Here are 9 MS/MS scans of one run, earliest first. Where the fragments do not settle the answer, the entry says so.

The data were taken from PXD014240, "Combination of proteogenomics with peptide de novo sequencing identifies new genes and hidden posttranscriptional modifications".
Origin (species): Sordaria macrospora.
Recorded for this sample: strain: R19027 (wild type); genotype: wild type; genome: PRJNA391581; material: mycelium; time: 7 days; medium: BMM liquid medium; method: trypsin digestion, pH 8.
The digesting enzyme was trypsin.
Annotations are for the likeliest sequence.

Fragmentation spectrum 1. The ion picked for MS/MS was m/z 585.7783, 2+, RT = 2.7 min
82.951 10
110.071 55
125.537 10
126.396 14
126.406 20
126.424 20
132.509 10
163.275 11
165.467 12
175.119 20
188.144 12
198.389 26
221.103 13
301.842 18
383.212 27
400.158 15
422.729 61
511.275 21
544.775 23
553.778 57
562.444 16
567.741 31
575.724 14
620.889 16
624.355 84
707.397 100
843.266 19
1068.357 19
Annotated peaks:
- 175.119: y1 +R
- 383.212: y3 +HA
- 511.275: y4 +Q
- 624.355: y5 +L
- 400.158: b3 +FDH
- 553.778: prec-CH4SO++
- 110.071: immonium H
Likeliest peptide: FDHM[Oxidation]LQHAR
Confidence: 0.99
Monoisotopic mass: 1169.5400 Da; Mass error: +1.7 ppm; Observed mass: 1169.542 Da; Peptide ends: one end was not made by the enzyme

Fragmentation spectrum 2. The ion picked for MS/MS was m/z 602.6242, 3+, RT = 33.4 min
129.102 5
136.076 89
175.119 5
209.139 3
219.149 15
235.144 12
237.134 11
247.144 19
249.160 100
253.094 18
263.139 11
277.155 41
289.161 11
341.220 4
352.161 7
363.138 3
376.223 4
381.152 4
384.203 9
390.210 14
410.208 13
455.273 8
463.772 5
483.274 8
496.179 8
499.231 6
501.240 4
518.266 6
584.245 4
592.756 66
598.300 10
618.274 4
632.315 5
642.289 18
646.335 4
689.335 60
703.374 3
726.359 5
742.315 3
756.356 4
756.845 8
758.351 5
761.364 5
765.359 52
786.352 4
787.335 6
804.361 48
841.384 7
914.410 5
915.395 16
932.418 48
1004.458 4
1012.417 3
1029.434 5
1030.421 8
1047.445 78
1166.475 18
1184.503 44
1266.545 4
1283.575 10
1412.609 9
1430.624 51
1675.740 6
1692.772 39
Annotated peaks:
- 175.119: y1 +R
- 289.161: y3 +GG
- 390.210: y4 +T
- 518.266: y5 +Q
- 632.315: y6 +N
- 689.335: y7 +G
- 804.361: y8 +N[Deamidated]
- 932.418: y9 +Q
- 1047.445: y10 +D
- 1184.503: y11 +H
- 592.756: y11++
- 1283.575: y12 +V
- 642.289: y12++
- 765.359: y14++ +VF
- 1692.772: y15 +Y
- 277.155: b2 +IY
- 376.223: b3 +V
- 501.240: y5-NH3
- 786.352: y8-H2O
- 787.335: y8-NH3
- 914.410: y9-H2O
- 915.395: y9-NH3
- 1029.434: y10-H2O
- 1030.421: y10-NH3
- 584.245: y11-NH3++
- 1266.545: y12-NH3
- 756.356: y14-H2O++
- 756.845: y14-NH3++
- 1675.740: y15-NH3
- 249.160: a2
- 209.139: int. VH-CO
- 219.149: int. VF-CO
- 235.144: int. YV-CO
- 237.134: int. VH
- 247.144: int. VF
- 253.094: int. HD
- 263.139: int. YV
- 352.161: int. VHD
- 381.152: int. HDQ
- 384.203: int. FVH
- 410.208: int. YVF
- 483.274: int. VFVH
- 496.179: int. HDQN[Deamidated]
- 499.231: int. FVHD
- 136.076: immonium Y
Likeliest peptide: IYVFVHDQN[Deamidated]GNQTGGR
Confidence: 0.99
Monoisotopic mass: 1804.8493 Da; Mass error: +0.8 ppm; Observed mass: 1804.851 Da

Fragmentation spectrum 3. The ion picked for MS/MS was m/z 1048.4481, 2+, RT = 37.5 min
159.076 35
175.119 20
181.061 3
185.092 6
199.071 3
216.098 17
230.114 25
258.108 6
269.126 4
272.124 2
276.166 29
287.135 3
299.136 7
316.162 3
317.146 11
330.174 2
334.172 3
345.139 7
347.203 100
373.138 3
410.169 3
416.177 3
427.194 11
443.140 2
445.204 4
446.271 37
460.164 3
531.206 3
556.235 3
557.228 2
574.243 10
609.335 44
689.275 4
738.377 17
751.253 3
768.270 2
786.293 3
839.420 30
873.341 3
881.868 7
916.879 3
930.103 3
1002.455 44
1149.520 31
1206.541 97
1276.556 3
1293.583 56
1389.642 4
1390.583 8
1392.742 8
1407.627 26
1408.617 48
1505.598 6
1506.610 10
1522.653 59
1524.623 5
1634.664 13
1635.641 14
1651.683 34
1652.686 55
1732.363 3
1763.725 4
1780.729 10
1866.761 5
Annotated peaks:
- 175.119: y1 +R
- 276.166: y2 +T
- 347.203: y3 +A
- 446.271: y4 +V
- 609.335: y5 +Y
- 738.377: y6 +E
- 839.420: y7 +T
- 1002.455: y8 +M[Dioxidation]
- 1149.520: y9 +F
- 1206.541: y10 +G
- 1293.583: y11 +S
- 1407.627: y12 +N
- 1522.653: y13 +D
- 1651.683: y14 +E
- 1866.761: y16 +SQ
- 159.076: b2 +SA
- 230.114: b3 +A
- 317.146: b4 +S
- 445.204: b5 +Q
- 574.243: b6 +E
- 689.275: b7 +D
- 330.174: y3-NH3
- 1276.556: y11-NH3
- 1390.583: y12-NH3
- 1634.664: y14-NH3
- 881.868: y15-NH3++
- 299.136: b4-H2O
- 427.194: b5-H2O
- 556.235: b6-H2O
- 786.293: b8-NH3
- 216.098: int. SQ
- 258.108: int. QE
- 269.126: int. ASQ-H2O
- 287.135: int. ASQ
- 345.139: int. SQE
- 416.177: int. ASQE
- 460.164: int. SQED
- 1652.686: y14 M+1
Likeliest peptide: SAASQEDNSGFM[Dioxidation]TEYVATR
Confidence: 0.90
Monoisotopic mass: 2094.8800 Da; Mass error: +0.8 ppm; Observed mass: 2094.882 Da

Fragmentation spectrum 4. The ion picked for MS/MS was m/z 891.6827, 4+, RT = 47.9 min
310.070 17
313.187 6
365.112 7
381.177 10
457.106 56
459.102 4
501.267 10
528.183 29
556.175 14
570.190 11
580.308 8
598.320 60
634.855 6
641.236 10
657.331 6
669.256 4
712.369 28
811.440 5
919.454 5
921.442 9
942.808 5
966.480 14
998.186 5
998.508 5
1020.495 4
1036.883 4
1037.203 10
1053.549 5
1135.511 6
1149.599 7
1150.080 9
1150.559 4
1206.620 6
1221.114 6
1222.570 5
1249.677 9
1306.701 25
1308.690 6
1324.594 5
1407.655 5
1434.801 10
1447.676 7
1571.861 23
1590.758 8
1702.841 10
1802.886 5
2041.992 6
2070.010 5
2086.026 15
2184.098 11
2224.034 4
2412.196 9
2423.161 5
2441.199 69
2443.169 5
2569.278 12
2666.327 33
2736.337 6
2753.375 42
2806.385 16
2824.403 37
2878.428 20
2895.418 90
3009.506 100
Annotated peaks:
- 501.267: y5
- 598.320: y6 +P
- 712.369: y7 +N
- 811.440: y8 +V
- 1053.549: y10 +EL
- 1249.677: y12 +PV
- 1306.701: y13 +G
- 1434.801: y14 +K
- 1571.861: y15 +H
- 2441.199: y23
- 1221.114: y23++
- 2569.278: y24 +K
- 2666.327: y25 +P
- 2753.375: y26 +S
- 2824.403: y27 +A
- 2895.418: y28 +A
- 310.070: b3 +SC[Trioxidation]A
- 457.106: b4 +M[Oxidation]
- 556.175: b5 +V
- 669.256: b6 +L
- 580.308: y6-H2O
- 2070.010: y20-NH3
- 2423.161: y23-H2O
- 2736.337: y26-NH3
- 2806.385: y27-H2O
- 2878.428: y28-NH3
- 528.183: a5
- 313.187: int. SPK
- 381.177: int. PPAD
Likeliest peptide: SC[Trioxidation]AM[Oxidation]VLAASPKPQEGVEDDHKGPVELVNPPADAK
Confidence: 0.85
Monoisotopic mass: 3562.6920 Da; Mass error: +2.7 ppm; Observed mass: 3562.702 Da

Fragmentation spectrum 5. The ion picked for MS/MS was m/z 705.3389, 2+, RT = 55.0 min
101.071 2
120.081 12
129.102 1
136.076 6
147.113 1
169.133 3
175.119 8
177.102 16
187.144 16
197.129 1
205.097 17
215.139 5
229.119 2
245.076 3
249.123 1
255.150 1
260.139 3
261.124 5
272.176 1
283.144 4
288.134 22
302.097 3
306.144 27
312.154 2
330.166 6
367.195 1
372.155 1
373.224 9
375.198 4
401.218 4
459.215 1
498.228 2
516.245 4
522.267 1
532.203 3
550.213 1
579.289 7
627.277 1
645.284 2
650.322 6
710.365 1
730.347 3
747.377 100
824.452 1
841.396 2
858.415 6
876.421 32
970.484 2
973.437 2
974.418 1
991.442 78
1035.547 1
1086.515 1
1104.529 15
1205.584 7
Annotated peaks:
- 175.119: y1 +R
- 375.198: y3 +AE
- 522.267: y4 +F
- 579.289: y5 +G
- 650.322: y6 +A
- 747.377: y7 +P
- 876.421: y8 +E
- 991.442: y9 +D
- 1104.529: y10 +I
- 1205.584: y11 +T
- 205.097: b2 +GF
- 306.144: b3 +T
- 730.347: y7-NH3
- 858.415: y8-H2O
- 973.437: y9-H2O
- 974.418: y9-NH3
- 1086.515: y10-H2O
- 288.134: b3-H2O
- 401.218: b4-H2O
- 516.245: b5-H2O
- 645.284: b6-H2O
- 177.102: a2
- 187.144: int. TI-CO
- 197.129: int. TI-H2O
- 215.139: int. TI
- 229.119: int. ID
- 245.076: int. DE
- 249.123: int. FT
- 312.154: int. TID-H2O
- 330.166: int. TID
- 120.081: immonium F
Likeliest peptide: GFTIDEPAGFAER
Confidence: 0.99
Monoisotopic mass: 1408.6623 Da; Mass error: +0.7 ppm; Observed mass: 1408.663 Da; Peptide ends: one end was not made by the enzyme

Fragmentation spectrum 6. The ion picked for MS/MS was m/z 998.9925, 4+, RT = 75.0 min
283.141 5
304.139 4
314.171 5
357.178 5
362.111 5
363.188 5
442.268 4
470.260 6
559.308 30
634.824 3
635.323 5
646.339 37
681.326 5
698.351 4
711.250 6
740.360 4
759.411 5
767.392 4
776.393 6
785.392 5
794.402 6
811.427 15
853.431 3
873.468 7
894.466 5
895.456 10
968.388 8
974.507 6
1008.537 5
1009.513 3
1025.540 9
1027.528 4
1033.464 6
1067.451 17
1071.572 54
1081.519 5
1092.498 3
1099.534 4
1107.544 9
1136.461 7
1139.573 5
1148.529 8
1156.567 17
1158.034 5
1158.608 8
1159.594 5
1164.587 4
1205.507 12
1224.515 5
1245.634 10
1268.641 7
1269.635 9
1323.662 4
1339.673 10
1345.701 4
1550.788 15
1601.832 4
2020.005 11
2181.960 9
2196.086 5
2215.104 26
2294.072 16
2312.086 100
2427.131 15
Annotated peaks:
- 363.188: y3 +DTK
- 559.308: y5 +PV
- 646.339: y6 +S
- 759.411: y7 +I
- 873.468: y8 +N
- 974.507: y9 +T
- 1071.572: y10 +P
- 1158.608: y11 +S
- 1245.634: y12 +S
- 1601.832: y16
- 2312.086: y22
- 1156.567: y22++
- 314.171: b3 +LEA
- 470.260: b5 +GV
- 698.351: b7 +NN
- 811.427: b8 +L
- 1268.641: b12
- 1339.673: b13 +A
- 2020.005: y20-H3PO4
- 2294.072: y22-H2O
- 1107.544: y22-H3PO4++
- 681.326: b7-NH3
- 794.402: b8-NH3
- 894.466: b9-H2O
- 895.456: b9-NH3
- 1008.537: b10-NH3
- 1550.788: b15-H2O
- 442.268: a5
- 357.178: int. LNE
- 362.111: int. PPS[Phospho]
- 711.250: int. PPS[Phospho]PHD
- 1269.635: b12 M+1
Likeliest peptide: LEAGVNNLTLNEAQTLPPS[Phospho]PHDTGVVSSPTNISPVDTK
Confidence: 0.70
Observed mass: 3991.941 Da

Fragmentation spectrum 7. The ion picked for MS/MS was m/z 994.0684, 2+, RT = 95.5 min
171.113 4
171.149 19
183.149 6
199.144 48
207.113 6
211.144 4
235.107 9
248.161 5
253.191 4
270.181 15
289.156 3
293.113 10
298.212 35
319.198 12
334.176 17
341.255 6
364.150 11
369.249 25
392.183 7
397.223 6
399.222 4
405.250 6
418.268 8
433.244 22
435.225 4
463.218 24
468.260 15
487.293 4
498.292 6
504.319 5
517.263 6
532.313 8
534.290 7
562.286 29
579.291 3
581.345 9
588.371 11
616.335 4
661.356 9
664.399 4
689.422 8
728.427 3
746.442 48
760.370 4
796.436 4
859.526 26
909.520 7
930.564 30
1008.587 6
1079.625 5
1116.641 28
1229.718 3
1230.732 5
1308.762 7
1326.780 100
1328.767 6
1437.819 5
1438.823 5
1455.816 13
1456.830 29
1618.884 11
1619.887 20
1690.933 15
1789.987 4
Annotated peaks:
- 248.161: y2 +TK
- 319.198: y3 +A
- 418.268: y4 +V
- 588.371: y6 +GL
- 689.422: y7 +T
- 746.442: y8 +G
- 859.526: y9 +I
- 930.564: y10 +A
- 1116.641: y11 +W
- 1229.718: y12 +I
- 1326.780: y13 +P
- 1455.816: y14 +E
- 1618.884: y15 +Y
- 199.144: b2 +VV
- 298.212: b3 +V
- 369.249: b4 +A
- 532.313: b5 +Y
- 661.356: b6 +E
- 1308.762: y13-H2O
- 1437.819: y14-H2O
- 171.149: a2
- 341.255: a4
- 504.319: a5
- 171.113: int. VA
- 183.149: int. PI-CO
- 207.113: int. AY-CO
- 211.144: int. PI
- 235.107: int. AY
- 270.181: int. VVA
- 293.113: int. YE
- 334.176: int. VAY
- 364.150: int. AYE
- 397.223: int. PIW
- 433.244: int. VVAY
- 463.218: int. VAYE
- 468.260: int. PIWA
- 581.345: int. PIWAI
- 1438.823: y14-H2O M+1
- 1619.887: y15 M+1
Likeliest peptide: VVVAYEPIWAIGTGLVATK
Confidence: 0.99
Monoisotopic mass: 1986.1190 Da; Mass error: +1.6 ppm; Observed mass: 1986.122 Da; Peptide ends: one end was not made by the enzyme

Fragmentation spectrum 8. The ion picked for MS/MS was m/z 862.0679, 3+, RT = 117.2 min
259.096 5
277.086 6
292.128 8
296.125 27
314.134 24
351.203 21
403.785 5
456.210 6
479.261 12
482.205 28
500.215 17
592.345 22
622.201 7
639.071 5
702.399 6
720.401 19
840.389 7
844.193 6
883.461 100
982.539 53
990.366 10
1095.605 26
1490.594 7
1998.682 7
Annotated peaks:
- 351.203: y3 +GFK
- 479.261: y4 +Q
- 592.345: y5 +L
- 720.401: y6 +Q
- 883.461: y7 +Y
- 982.539: y8 +V
- 1095.605: y9 +I
- 314.134: b3 +DPT
- 500.215: b4 +W
- 840.389: b8
- 296.125: b3-H2O
- 482.205: b4-H2O
- 277.086: int. EM[Oxidation]
- 292.128: int. YQ
- 456.210: int. PAATD
Likeliest peptide: DPTWPAATDEM[Oxidation]EEIVYQLQGFK
Confidence: 0.90
Monoisotopic mass: 2583.1839 Da; Mass error: -0.8 ppm; Observed mass: 2583.182 Da; Peptide ends: one end was not made by the enzyme

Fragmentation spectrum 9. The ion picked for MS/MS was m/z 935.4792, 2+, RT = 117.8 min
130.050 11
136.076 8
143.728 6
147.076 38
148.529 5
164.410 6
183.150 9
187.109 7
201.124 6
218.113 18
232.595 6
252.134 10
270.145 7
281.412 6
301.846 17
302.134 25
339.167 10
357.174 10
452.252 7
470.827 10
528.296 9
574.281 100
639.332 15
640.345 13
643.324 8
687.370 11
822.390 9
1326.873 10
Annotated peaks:
- 147.076: y1 +Q
- 218.113: y2 +A
- 574.281: y6
- 687.370: y7 +L
- 187.109: b2 +SV
- 302.134: b3 +D
- 528.296: b5 +IL
- 130.050: y1-NH3
- 639.332: b6-H2O
- 201.124: int. SL
- 252.134: int. PTA-H2O
- 270.145: int. PTA
- 357.174: int. PTAS
- 136.076: immonium Y
Likeliest peptide: SVDILEYIYSLPTASAQ
Confidence: 0.90
Monoisotopic mass: 1868.9408 Da; Mass error: +1.6 ppm; Observed mass: 1868.944 Da; Peptide ends: one end was not made by the enzyme